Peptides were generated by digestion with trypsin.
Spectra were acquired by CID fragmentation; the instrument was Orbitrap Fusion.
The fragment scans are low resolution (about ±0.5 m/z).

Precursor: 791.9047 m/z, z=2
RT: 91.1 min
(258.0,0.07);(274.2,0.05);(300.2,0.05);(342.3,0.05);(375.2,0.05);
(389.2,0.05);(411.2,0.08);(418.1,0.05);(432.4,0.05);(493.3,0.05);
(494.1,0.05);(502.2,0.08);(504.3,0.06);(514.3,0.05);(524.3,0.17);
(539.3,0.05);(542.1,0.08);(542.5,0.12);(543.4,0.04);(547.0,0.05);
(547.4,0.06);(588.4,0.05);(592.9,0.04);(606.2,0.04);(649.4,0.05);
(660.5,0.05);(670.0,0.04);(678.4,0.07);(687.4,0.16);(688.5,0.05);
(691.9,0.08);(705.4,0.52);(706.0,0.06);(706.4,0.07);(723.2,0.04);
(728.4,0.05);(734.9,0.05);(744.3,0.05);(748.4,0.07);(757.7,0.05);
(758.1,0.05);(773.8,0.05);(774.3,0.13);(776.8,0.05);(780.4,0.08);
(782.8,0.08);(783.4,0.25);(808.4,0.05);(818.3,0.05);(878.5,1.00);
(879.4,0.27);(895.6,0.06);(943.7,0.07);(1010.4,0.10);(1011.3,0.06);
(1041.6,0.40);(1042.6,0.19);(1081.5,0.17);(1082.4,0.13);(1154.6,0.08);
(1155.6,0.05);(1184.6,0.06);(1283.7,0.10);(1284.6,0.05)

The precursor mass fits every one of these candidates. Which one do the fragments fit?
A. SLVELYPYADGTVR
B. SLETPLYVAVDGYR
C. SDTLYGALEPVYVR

Choice A, SLVELYPYADGTVR.

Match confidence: very strong, 99%
Fragment matches: y8 = 878.5; b6 = 705.4; y9 = 1041.6; y8 isotope = 879.4; y9 isotope = 1042.6; b5-H2O = 524.3; b6-H2O = 687.4; b5 = 542.5; y11 = 1283.7; p-H2O^2 = 782.8; b4-H2O = 411.2; y12^2 = 691.9; y10 = 1154.6; y13^2 = 748.4; y5 = 547.4; y2 = 274.2; b6-H2O isotope = 688.5; y4 = 432.4; y10 isotope = 1155.6; y3 = 375.2; y11 isotope = 1284.6; a5 = 514.3; b3 = 300.2; b5 isotope = 543.4